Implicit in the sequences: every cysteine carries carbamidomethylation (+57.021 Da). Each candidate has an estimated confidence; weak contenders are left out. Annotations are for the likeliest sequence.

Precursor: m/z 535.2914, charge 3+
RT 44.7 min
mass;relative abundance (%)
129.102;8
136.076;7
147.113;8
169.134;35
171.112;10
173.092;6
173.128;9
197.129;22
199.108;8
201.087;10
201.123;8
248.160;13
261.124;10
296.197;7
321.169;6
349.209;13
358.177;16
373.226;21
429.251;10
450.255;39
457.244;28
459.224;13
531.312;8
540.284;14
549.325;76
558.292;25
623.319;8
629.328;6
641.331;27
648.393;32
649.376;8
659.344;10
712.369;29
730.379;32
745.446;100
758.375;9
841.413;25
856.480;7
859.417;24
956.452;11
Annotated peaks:
mz,ion
147.113,y1 +K
248.160,y2 +T
349.209,y3 +T
450.255,y4 +T
549.325,y5 +V
648.393,y6 +V
745.446,y7 +P
373.226,y7++
199.108,b2 +TP
459.224,b4 +PY
558.292,b5 +V
659.344,b6 +T
730.379,b7 +A
859.417,b8 +E
129.102,y1-H2O
531.312,y5-H2O
856.480,y8-H2O
540.284,b5-H2O
641.331,b6-H2O
712.369,b7-H2O
841.413,b8-H2O
171.112,a2
169.134,PV-CO internal
173.092,TA internal
173.128,VT-CO internal
197.129,PV internal
201.087,AE internal
201.123,VT internal
261.124,PY internal
296.197,PVV internal
358.177,PPY internal
457.244,PPYV internal
629.328,PPYVTA internal
136.076,immonium Y
Peptide candidates:
  TPPYVTAEPVVTTTK | very high, 98%
Mods: none; Mass error: +1.2 ppm; Bonds covered: 12 of 14; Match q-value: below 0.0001; Source protein: PPM-type phosphatase domain-containing protein (SMACR_02452, A0A8S8ZTJ4); Observed mass: 1602.852 Da

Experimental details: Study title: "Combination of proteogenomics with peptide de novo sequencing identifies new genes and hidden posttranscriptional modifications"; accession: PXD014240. The biological material was derived from Sordaria macrospora. Proteins were cut into peptides with trypsin.